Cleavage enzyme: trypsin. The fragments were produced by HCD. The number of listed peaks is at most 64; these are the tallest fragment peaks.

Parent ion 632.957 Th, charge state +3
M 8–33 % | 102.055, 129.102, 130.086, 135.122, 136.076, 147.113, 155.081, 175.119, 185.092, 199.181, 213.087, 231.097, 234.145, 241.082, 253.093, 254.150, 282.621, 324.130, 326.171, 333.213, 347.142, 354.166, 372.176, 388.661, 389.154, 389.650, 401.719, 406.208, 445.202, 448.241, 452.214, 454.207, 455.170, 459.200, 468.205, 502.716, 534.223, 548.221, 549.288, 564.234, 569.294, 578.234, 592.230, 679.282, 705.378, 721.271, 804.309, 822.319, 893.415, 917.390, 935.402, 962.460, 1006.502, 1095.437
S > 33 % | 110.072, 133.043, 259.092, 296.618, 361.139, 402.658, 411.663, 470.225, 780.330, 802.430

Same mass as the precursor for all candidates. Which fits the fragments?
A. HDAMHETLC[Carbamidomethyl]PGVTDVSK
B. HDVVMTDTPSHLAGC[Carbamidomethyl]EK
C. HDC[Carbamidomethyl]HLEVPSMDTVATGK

It's A: HDAMHETLC[Carbamidomethyl]PGVTDVSK. Compare the matched b and y ions: 22 for A, 4 for B and 3 for C.

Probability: 0.99
Peak annotations: immonium E at 102.055, immonium H at 110.072, y1-H2O at 129.102, y1-NH3 at 130.086, immonium C(cam) at 133.043, y1 at 147.113, PG internal at 155.081, ET-H2O internal at 213.087, ET internal at 231.097, y2 at 234.145, b2 at 253.093, PGV internal at 254.150, b5++ at 296.618, b3 at 324.130, y3 at 333.213, b6++ at 361.139, y8++ at 401.719, b7-H2O++ at 402.658, b7++ at 411.663, y4 at 448.241, b4 at 455.170, b8-H2O++ at 459.200, b8++ at 468.205, PGVTD internal at 470.225, b9++ at 548.221, y5 at 549.288, a5 at 564.234, PGVTDV internal at 569.294, b5 at 592.230, y7 at 705.378, b6 at 721.271, y8 at 802.430, b7-H2O at 804.309, b7 at 822.319, b8-H2O at 917.390, b8 at 935.402, y9 at 962.460, b9 at 1095.437